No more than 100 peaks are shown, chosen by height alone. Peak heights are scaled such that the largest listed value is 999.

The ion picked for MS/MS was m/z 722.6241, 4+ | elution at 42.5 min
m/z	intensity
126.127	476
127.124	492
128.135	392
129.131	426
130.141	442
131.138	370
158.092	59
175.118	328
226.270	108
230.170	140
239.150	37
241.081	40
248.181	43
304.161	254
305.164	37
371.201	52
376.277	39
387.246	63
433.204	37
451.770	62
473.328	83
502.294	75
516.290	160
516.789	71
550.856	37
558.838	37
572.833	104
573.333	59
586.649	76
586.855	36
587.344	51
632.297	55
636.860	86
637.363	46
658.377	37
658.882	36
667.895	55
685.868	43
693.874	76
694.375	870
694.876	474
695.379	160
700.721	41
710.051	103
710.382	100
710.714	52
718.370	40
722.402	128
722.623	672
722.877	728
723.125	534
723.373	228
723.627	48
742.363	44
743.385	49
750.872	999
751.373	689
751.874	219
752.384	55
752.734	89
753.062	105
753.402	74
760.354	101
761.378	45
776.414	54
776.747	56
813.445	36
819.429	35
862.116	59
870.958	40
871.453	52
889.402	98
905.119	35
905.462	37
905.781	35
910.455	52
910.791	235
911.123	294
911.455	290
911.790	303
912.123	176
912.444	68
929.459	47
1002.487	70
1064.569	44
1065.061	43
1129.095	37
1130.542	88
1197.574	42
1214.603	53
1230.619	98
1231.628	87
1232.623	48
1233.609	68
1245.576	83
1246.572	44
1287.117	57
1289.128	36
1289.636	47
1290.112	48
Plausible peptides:
1. (tmt)-GK(tmt)EEELQDVRDQLEQAQEER | 99%
Modifications: a TMT 6/10/11-plex tag on the N-terminus and a TMT 6/10/11-plex tag on K2 | Calculated mass: 2886.4725 Da | Bond coverage: 16 of 19 | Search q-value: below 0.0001 | Protein's organism: Homo sapiens | Order not shown by the fragments: G1-E3, V9-R10
What each peak is: 126.127 tag reporter; 127.124 tag reporter; 128.135 tag reporter; 129.131 tag reporter; 130.141 tag reporter; 131.138 tag reporter; 158.092 y1-NH3; 175.118 y1; 230.170 whole tag; 304.161 y2; 305.164 y2+i; 371.201 internal DVR; 387.246 b3^2; 433.204 y3; 451.770 b4^2; 516.290 b5^2; 516.789 b5^2+i; 572.833 b6^2; 573.333 b6^2+i; 586.649 b11^3; 632.297 y5; 636.860 b7^2; 637.363 b7^2+i; 685.868 b8-NH3^2; 694.375 b8^2; 694.876 b8^2+i; 695.379 b8^2+2i; 710.051 b14^3; 710.382 b14^3+i; 710.714 b14^3+2i; 718.370 precursor-NH3^4; 722.623 precursor^4; 722.877 precursor^4+i; 723.125 precursor^4+2i; 723.373 precursor^4+3i; 742.363 y12-NH3^2; 750.872 y12^2; 751.373 y12^2+i; 751.874 y12^2+2i; 752.734 b15^3; 760.354 y6; 776.414 b16^3; 776.747 b16^3+i; 813.445 b10-NH3^2; 862.116 b18^3; 870.958 b11-NH3^2; 871.453 b11-NH3^2+i; 889.402 y7; 1002.487 y8; 1064.569 b14^2; 1065.061 b14^2+i; 1130.542 y9; 1245.576 y10; 1246.572 y10+i

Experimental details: The specimen is from Homo sapiens. The sample: strain: SaOS-2; material: osteosarcoma cells; tmt mix: MST4 overexpression and empty vector control, three replicates each. Protease: trypsin. Spectra from Orbitrap Fusion, fragmentation method HCD.